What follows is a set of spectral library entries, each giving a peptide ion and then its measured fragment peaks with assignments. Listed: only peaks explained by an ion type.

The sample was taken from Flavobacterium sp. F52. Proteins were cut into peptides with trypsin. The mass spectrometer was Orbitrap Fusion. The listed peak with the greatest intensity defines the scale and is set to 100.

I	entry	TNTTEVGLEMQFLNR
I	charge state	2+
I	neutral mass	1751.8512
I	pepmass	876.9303
- 317.145 : 18% b3
- 400.183 : 24% b4-H2O
- 402.245 : 39% y3
- 529.223 : 34% b5-H2O
- 547.234 : 71% b5
- 549.313 : 62% y4
- 628.291 : 35% b6-H2O
- 629.281 : 37% b6-NH3
- 646.302 : 81% b6
- 677.370 : 18% y5
- 760.385 : 28% y13-H2O++
- 799.384 : 20% b8-NH3
- 808.411 : 56% y6
- 816.405 : 21% b8
- 867.925 : 76% p-H2O++
- 937.452 : 50% y7
- 945.449 : 14% b9
- 1107.556 : 100% y9
- 1206.636 : 27% y10
P(correct): 99%

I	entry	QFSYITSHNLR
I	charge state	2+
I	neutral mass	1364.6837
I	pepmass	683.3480
- 248.141 : 5% a2
- 258.125 : 6% b2-H2O
- 259.106 : 5% b2-NH3
- 276.135 : 3% b2
- 345.151 : 3% b3-H2O
- 363.166 : 6% b3
- 364.197 : 3% y6++
- 402.243 : 8% y3
- 420.737 : 4% y7++
- 502.268 : 5% y8++
- 508.213 : 5% b4-H2O
- 509.204 : 7% b4-NH3
- 526.230 : 5% b4
- 539.304 : 5% y4
- 545.785 : 10% y9++
- 619.318 : 7% y10++
- 622.283 : 5% b5-NH3
- 626.334 : 47% y5
- 674.343 : 81% p-H2O++
- 674.838 : 100% p-NH3++
- 710.353 : 3% y6-NH3
- 723.332 : 5% b6-NH3
- 727.381 : 100% y6
- 840.467 : 40% y7
- 1003.531 : 17% y8
- 1090.559 : 41% y9
P(correct): 99%

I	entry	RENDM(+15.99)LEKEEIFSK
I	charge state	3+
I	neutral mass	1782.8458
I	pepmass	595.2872
- 234.146 : 9% y2
- 381.212 : 10% y3
- 388.174 : 5% b6++
- 440.739 : 7% y7++
- 494.296 : 10% y4
- 515.217 : 35% b4
- 572.251 : 11% b9-H2O++
- 573.953 : 81% p-CH4SO+++
- 574.288 : 100% p-CH4SO+++ 13C
- 581.270 : 8% b9++
- 589.280 : 32% p-H2O+++
- 598.256 : 8% b5-CH4SO
- 635.314 : 13% y10++
- 645.781 : 22% b10++
- 662.254 : 24% b5
- 702.324 : 12% b11++
- 711.340 : 7% b6-CH4SO
- 734.361 : 6% y6-H2O
- 747.341 : 5% a6
- 752.381 : 12% y6
- 775.337 : 13% b6
- 775.849 : 5% b12++
- 840.386 : 11% b7-CH4SO
- 880.475 : 7% y7
- 881.479 : 8% y7 13C
- 904.376 : 14% b7
P(correct): 99%

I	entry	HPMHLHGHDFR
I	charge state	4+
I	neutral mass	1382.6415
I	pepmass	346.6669
- 235.121 : 9% b2
- 251.151 : 7% int HL
- 253.095 : 7% int HD
- 269.108 : 32% int MH
- 287.642 : 11% y4++
- 305.159 : 9% y2-NH3
- 310.112 : 7% int GHD
- 322.187 : 87% y2
- 340.173 : 13% y8+++
- 366.159 : 30% b3
- 382.189 : 14% int MHL
- 384.679 : 13% y6++
- 420.185 : 9% y3-NH3
- 437.214 : 53% y3
- 447.171 : 15% int HGHD
- 485.213 : 6% b4-H2O
- 503.216 : 11% b4
- 509.749 : 20% y8++
- 574.270 : 17% y4
- 614.268 : 20% y5-NH3
- 616.293 : 10% b5
- 631.291 : 100% y5
- 768.349 : 60% y6
- 881.440 : 27% y7
P(correct): 99%